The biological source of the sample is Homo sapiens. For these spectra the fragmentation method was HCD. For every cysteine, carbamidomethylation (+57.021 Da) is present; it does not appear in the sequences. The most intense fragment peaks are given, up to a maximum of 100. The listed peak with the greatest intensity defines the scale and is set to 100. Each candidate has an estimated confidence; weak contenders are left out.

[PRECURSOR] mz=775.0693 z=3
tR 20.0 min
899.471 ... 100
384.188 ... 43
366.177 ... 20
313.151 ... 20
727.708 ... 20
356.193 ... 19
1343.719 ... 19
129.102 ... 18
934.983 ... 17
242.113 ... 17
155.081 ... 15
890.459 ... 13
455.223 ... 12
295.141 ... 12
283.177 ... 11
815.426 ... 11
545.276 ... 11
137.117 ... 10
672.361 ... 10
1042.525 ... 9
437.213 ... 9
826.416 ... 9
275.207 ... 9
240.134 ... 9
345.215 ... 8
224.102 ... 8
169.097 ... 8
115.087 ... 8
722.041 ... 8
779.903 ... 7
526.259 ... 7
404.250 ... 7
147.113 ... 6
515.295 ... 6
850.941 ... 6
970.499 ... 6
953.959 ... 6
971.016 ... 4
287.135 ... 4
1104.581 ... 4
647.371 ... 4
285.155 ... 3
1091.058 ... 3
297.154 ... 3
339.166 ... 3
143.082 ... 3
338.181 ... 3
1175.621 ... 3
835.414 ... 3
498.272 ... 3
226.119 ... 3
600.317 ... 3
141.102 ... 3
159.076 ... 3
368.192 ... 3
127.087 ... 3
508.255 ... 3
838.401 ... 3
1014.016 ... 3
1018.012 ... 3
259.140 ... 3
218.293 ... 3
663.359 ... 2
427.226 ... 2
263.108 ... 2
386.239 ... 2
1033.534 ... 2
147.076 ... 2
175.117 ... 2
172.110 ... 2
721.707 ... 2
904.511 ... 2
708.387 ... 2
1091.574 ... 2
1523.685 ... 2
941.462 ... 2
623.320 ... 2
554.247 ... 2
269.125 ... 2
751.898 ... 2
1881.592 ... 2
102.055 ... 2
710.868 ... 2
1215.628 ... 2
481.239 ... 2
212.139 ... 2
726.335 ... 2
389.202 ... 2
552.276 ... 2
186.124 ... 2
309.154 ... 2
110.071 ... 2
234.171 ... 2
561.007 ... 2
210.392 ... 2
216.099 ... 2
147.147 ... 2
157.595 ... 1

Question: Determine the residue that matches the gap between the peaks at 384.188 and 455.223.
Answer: gap=71.035; residue=alanine (A); residue mass=71.037

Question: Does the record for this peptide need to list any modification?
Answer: None.

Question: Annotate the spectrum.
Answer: 147.11 -> y1 +K, 275.21 -> y2 +K, 404.25 -> y3 +E, 647.37 -> y5 +KD, 904.51 -> y7 +EK, 1033.53 -> y8 +E, 1104.58 -> y9 +A, 1175.62 -> y10 +A, 1343.72 -> y12 +PA, 672.36 -> y12++, 779.90 -> y15++ +GSA, 815.43 -> y16++ +A, 850.94 -> y17++ +A, 899.47 -> y18++ +P, 934.98 -> y19++ +A, 970.50 -> y20++ +A, 1014.02 -> y21++ +S, 1042.53 -> y22++ +G, 1091.06 -> y23++ +P, 727.71 -> y23+++, 143.08 -> b2 +AA, 240.13 -> b3 +P, 297.15 -> b4 +G, 384.19 -> b5 +S, 455.22 -> b6 +A, 526.26 -> b7 +A, 623.32 -> b8 +P, 129.10 -> y1-H2O, 386.24 -> y3-H2O, 663.36 -> y12-H2O++, 890.46 -> y18-H2O++, 366.18 -> b5-H2O, 437.21 -> b6-H2O, 508.26 -> b7-H2O, 115.09 -> a2, 212.14 -> a3, 356.19 -> a5, 427.23 -> a6, 127.09 -> internal PG-CO, 141.10 -> internal AP-CO, 155.08 -> internal PG, 159.08 -> internal SA, 169.10 -> internal AP, 216.10 -> internal GSA, 224.10 -> internal PGS-H2O, 226.12 -> internal APG, 242.11 -> internal PGS, 287.14 -> internal GSAA, 313.15 -> internal APGS, 481.24 -> internal PGSAAP, 102.06 -> E immonium

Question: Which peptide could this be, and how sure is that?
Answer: AAPGSAAPAAGSAPAAAEEKKDEKK - firm, 99%